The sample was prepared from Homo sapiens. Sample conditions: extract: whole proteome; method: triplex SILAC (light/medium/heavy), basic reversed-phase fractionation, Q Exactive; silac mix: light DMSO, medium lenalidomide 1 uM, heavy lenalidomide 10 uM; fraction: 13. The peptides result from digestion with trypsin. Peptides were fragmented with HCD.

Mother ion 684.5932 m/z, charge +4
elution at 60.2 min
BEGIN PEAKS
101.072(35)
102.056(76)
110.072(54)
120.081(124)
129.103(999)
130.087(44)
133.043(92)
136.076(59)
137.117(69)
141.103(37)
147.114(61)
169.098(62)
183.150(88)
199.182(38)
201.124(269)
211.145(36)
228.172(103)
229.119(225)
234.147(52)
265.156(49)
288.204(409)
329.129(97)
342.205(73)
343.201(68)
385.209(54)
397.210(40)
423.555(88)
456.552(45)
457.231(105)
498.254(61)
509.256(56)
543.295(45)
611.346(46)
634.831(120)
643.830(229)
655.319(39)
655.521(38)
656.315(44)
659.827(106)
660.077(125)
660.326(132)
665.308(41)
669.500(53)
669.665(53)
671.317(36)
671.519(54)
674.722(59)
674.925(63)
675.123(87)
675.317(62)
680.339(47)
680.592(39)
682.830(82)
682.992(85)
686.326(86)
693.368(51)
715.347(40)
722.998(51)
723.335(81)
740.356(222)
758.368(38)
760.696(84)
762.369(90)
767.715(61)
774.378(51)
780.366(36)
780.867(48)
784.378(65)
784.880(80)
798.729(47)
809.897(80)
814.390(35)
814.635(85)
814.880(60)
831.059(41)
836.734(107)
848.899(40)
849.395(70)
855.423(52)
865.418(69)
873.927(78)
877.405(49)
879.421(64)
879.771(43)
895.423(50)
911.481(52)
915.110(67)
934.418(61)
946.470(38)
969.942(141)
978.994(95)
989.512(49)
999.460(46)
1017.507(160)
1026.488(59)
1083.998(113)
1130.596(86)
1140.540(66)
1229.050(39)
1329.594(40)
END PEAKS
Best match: VKDLLDIANGHMVC(+57.02)EEGDKLTYSK (99%)
Molecular formula: C117H191N31O40S2; Error: +4.8 ppm; Matched intensity: 40%; Backbone bonds with an ion: 18 of 23; Protein's organism: Homo sapiens
What each peak is:
| m/z | ion |
|---|---|
| 129.103 | y1-H2O |
| 969.942 | y17++ |
| 660.326 | y23++++ iso2 |
| 660.077 | y23++++ iso1 |
| 1083.998 | y19++ |
| 836.734 | y22+++ |
| 659.827 | y23++++ |
| 228.172 | b2 |
| 133.043 | immonium C(cam) |
| 760.696 | y20+++ |
| 723.335 | y19+++ iso1 |
| 102.056 | immonium E |
| 849.395 | y14++ iso1 |
| 343.201 | b3 |
| 1140.540 | y20++ |
| 879.421 | y23+++ |
| 147.114 | y1 |
| 498.254 | y4 |
| 934.418 | y16++ |
| 136.076 | immonium Y |
| 1026.488 | y18++ |
| 110.072 | immonium H |
| 234.147 | y2 |
| 911.481 | y8 |
| 722.998 | y19+++ |
| 877.405 | y15++ |
| 780.867 | y13++ iso1 |
| 680.339 | precursor-NH3++++ |
| 611.346 | y5 |
| 130.087 | y1-NH3 |
| 665.308 | y11++ |
| 1329.594 | y11 |
| 848.899 | y14++ |
| 397.210 | y3 |
| 680.592 | precursor-NH3++++ iso1 |
| 211.145 | b2-NH3 |
| 780.366 | y13++ |